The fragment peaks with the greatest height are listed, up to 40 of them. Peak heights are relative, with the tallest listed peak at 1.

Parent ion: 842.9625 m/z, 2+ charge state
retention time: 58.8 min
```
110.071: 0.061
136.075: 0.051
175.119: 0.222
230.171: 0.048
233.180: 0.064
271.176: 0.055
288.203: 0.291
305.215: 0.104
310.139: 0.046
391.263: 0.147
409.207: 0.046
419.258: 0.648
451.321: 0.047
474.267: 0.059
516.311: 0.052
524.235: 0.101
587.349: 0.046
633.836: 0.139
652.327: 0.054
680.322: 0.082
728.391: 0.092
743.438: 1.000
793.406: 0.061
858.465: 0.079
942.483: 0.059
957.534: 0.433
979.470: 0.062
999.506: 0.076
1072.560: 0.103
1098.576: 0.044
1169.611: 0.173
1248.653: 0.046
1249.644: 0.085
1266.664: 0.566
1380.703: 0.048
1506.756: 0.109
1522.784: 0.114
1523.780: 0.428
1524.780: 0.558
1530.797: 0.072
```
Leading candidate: (+304.21)-NPPDVDGVIGEIR (secure)
Chemical formula: C67[13C]7H122N18[15N]2O24; Calculated mass: 1683.9116 Da; Error: -0.7 ppm; Matched intensity: 72%; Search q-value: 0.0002; Protein: Myelin protein zero-like protein 2 (MPZL2, O60487); Measured neutral mass: 1683.910 Da; Stretches of unproven order: G10-E11
Fragment assignments: 175.119 [y1]; 271.176 [y2-NH3]; 288.203 [y2]; 305.215 [tag ion]; 310.139 [int PPD]; 391.263 [a1]; 409.207 [int PPDV]; 419.258 [b1]; 474.267 [y4]; 516.311 [b2]; 524.235 [int PPDVD]; 587.349 [y5]; 633.836 [y12^2]; 728.391 [b4]; 743.438 [y7]; 858.465 [y8]; 942.483 [b6]; 957.534 [y9]; 999.506 [b7]; 1072.560 [y10]; 1098.576 [b8]; 1169.611 [y11]; 1248.653 [y12-H2O]; 1249.644 [y12-NH3]; 1266.664 [y12]; 1380.703 [b11-NH3]

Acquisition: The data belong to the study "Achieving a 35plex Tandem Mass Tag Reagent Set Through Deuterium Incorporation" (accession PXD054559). Biological source: Homo sapiens. Sample details: material: cells. Proteins were subjected to digestion with trypsin. The method of fragmentation was HCD.